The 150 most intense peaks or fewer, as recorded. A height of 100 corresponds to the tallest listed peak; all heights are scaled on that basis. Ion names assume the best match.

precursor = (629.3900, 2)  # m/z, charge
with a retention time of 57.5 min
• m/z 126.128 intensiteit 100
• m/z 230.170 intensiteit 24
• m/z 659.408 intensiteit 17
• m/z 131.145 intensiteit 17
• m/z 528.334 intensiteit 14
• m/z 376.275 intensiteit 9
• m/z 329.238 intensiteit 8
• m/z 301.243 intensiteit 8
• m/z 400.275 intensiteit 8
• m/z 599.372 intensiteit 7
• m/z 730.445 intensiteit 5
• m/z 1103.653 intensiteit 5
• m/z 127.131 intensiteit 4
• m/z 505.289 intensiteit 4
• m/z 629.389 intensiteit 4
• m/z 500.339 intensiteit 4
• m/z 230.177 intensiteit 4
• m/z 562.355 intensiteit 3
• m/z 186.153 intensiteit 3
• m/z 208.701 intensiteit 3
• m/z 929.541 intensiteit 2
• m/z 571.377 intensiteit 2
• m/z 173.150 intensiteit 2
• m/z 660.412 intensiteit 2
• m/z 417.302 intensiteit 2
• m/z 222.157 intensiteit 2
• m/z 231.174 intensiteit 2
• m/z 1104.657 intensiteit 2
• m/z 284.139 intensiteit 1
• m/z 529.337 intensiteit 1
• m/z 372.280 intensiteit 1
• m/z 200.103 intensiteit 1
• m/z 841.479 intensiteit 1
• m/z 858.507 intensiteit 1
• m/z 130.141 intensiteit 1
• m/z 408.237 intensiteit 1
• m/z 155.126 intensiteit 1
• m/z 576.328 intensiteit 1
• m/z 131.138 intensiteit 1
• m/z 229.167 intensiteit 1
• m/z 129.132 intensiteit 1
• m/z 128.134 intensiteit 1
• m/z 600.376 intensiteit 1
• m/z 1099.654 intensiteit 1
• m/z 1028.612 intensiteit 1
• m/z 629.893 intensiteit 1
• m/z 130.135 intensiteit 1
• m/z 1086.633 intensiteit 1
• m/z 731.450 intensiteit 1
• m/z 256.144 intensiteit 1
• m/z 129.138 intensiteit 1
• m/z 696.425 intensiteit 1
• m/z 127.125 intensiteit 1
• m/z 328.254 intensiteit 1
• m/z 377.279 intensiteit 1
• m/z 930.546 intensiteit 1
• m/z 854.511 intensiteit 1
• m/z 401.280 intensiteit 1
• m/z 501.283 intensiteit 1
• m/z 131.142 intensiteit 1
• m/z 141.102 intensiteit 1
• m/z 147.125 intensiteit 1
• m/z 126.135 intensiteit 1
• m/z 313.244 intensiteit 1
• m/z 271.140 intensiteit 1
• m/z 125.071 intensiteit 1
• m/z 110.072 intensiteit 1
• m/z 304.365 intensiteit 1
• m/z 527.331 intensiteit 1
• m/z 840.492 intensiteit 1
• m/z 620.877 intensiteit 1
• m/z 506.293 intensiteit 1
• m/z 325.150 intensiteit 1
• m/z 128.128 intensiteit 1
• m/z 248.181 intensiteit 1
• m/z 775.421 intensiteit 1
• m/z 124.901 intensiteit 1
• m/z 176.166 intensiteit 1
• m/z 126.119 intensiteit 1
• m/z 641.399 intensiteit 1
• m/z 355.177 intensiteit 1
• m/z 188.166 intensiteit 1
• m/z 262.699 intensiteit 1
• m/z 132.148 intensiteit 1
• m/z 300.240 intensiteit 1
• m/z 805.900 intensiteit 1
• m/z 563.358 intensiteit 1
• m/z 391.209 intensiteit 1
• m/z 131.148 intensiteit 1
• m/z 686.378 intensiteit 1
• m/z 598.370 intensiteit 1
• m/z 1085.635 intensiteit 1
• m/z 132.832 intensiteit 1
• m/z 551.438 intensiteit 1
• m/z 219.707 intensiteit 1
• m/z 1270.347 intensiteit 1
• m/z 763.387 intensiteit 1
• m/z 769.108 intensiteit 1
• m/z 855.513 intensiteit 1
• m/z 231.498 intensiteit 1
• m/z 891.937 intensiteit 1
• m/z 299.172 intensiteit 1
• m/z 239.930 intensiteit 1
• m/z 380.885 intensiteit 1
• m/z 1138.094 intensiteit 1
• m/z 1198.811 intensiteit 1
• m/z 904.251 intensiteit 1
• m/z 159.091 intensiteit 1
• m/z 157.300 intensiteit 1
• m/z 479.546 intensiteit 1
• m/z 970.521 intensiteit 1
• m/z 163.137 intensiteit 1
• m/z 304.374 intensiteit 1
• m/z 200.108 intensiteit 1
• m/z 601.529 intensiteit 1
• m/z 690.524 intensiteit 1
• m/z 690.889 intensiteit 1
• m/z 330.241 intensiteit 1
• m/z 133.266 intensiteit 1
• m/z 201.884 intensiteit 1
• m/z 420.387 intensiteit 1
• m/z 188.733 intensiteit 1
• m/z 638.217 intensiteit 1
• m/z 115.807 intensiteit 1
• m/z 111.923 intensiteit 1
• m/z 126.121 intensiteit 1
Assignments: 126.119 -> reporter, 126.121 -> reporter, 126.128 -> reporter, 126.135 -> reporter, 127.125 -> reporter, 127.131 -> reporter, 128.128 -> reporter, 128.134 -> reporter, 129.132 -> reporter, 129.138 -> reporter, 130.135 -> reporter, 130.141 -> reporter, 131.138 -> reporter, 131.142 -> reporter, 131.145 -> reporter, 131.148 -> reporter, 132.148 -> reporter isotope, 159.091 -> imm W, 200.103 -> internal AQ, 230.170 -> cleaved tag, 231.174 -> cleaved tag isotope, 256.144 -> internal PW-CO, 271.140 -> internal AQA, 284.139 -> internal PW, 301.243 -> a1, 329.238 -> b1, 330.241 -> b1 isotope, 355.177 -> internal APW, 372.280 -> a2, 376.275 -> y1, 377.279 -> y1 isotope, 400.275 -> b2, 401.280 -> b2 isotope, 500.339 -> a3, 528.334 -> b3, 529.337 -> b3 isotope, 562.355 -> y2, 563.358 -> y2 isotope, 571.377 -> a4, 599.372 -> b4, 600.376 -> b4 isotope, 620.877 -> prec-NH3++, 629.389 -> prec++, 629.893 -> prec++ isotope, 641.399 -> y3-H2O, 659.408 -> y3, 660.412 -> y3 isotope, 696.425 -> b5, 730.445 -> y4, 731.450 -> y4 isotope, 841.479 -> y5-NH3, 858.507 -> y5, 929.541 -> y6, 930.546 -> y6 isotope
Match: (+229.16)-VAQAPWK(+229.16) (0.99)
Modifications: a TMT 6/10/11-plex tag on the N-terminus and a TMT 6/10/11-plex tag on K7
Monoisotopic mass: 1256.7647 Da
Matched intensity: 84%
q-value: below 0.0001
Species: Homo sapiens
Order taken from the database: none

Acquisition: Source species: Homo sapiens. The sample: run type: fraction series; material: cells; fraction: 7. The proteins underwent trypsin digestion. Mass spectrometer Q Exactive HF, fragmentation HCD.